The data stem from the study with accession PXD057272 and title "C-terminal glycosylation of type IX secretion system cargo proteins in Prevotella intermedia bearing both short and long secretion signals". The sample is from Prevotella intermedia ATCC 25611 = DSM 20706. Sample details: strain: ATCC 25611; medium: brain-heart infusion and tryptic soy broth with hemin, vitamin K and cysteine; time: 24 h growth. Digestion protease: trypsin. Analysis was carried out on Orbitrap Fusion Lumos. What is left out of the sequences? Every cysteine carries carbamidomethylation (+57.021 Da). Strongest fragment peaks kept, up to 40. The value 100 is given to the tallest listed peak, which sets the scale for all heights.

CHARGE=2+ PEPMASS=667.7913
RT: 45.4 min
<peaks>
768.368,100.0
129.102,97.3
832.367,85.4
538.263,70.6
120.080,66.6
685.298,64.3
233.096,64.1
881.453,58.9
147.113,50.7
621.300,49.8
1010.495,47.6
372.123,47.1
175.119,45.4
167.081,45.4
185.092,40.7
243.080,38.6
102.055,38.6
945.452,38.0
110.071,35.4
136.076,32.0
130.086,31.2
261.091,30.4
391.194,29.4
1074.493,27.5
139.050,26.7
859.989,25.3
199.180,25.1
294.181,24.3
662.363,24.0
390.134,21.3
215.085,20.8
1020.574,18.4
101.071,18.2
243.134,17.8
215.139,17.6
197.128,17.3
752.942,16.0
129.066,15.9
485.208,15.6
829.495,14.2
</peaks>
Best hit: EMELFM[Oxidation]FSER
Estimated probability: 99%
Alternative assignments: n/a
Modified residues: oxidation on M6; Chemical formula: C58H87N13O19S2; Theoretical neutral mass: 1333.5683 Da; Mass error: -0.2 ppm; Matched intensity: 63%; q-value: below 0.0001
Fragment ions:
mz,ion
102.055,a(1)
120.080,imm(F)
175.119,y(1)
215.139,internal EL-CO
233.096,a(2)
243.080,b(2)-H2O
243.134,internal EL
261.091,b(2)
372.123,b(3)-H2O
390.134,b(3)
391.194,y(3)
485.208,b(4)-H2O
538.263,y(4)
621.300,y(5)-CH4SO
685.298,y(5)
768.368,y(6)-CH4SO
832.367,y(6)
881.453,y(7)-CH4SO
945.452,y(7)
1010.495,y(8)-CH4SO
1074.493,y(8)